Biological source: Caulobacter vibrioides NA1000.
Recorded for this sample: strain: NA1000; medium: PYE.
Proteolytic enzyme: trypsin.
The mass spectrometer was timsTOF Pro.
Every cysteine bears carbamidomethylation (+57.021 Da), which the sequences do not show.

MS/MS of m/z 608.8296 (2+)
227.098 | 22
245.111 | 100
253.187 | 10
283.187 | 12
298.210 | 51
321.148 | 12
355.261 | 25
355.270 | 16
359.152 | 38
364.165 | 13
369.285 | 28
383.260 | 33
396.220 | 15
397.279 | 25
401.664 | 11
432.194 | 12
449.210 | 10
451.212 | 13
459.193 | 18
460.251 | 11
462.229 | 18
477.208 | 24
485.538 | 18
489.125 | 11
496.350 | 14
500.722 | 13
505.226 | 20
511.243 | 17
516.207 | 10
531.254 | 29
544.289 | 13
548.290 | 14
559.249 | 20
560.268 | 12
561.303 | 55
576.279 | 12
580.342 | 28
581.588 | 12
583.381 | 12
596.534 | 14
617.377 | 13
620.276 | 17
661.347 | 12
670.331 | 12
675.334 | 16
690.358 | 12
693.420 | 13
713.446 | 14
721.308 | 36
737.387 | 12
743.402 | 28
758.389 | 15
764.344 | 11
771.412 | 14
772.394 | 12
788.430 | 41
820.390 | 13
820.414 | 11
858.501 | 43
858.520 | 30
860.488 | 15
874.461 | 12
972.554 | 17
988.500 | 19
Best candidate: IAIVVSQFNPE
Estimated probability: 0.99
Modified residues: none
Molecular formula: C56H89N13O17
Precursor error: -4.3 ppm
Matched intensity: 38%
From protein: 6,7-dimethyl-8-ribityllumazine synthase 1 (ribH1, Q9A9S4)
Organism: Caulobacter vibrioides
Peak assignments: y2 245.11 | y3 359.15 | y6 721.31 | y7 820.39 | b3 298.21 | b4 397.28 | b5 496.35 | b6 583.38 | b8 858.50 | b9 972.55 | y2-H2O 227.10 | b7-H2O 693.42 | a4 369.29 | AIVV internal 383.26 | VSQF internal 462.23 | SQFN internal 477.21